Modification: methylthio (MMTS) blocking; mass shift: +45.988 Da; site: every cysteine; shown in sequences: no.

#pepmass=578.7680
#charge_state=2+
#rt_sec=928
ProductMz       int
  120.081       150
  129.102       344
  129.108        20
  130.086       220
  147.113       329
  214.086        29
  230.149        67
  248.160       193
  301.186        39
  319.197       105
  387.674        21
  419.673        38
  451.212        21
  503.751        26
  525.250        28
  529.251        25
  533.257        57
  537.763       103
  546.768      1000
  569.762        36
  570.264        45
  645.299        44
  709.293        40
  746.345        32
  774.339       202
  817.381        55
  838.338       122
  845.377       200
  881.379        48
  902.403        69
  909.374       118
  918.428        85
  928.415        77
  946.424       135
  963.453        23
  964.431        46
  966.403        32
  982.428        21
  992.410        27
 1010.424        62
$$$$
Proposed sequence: FM(+15.99)REEEATK
Match confidence: confident
Lower-ranked matches: none close
Elemental formula: C48H77N13O18S; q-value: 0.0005; Protein match: Mechanosensitive ion channel MscS domain-containing protein (AXG93_1774s1370, A0A176W1U8); Measured neutral mass: 1155.521 Da
Interpreted peaks:
parent-CH4SO++	546.768
y1-H2O	129.102
y1	147.113
y1-NH3	130.086
b6-CH4SO	774.339
b7-CH4SO	845.377
y2	248.160
Imm-F	120.081
b8-CH4SO	946.424
b6	838.338
b7	909.374
y3	319.197
y2-H2O	230.149
b8	1010.424
a7	881.379
parent-H2O++ isotope	570.264
b5-CH4SO	645.299
b5	709.293
y3-H2O	301.186
b6++	419.673
parent-H2O++	569.762
b8-H2O	992.410
b3	451.212
a8	982.428

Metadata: Material from Marchantia polymorpha was analysed. Enzyme: trypsin. Fragment spectra were generated by HCD and measured on Orbitrap Exploris 480.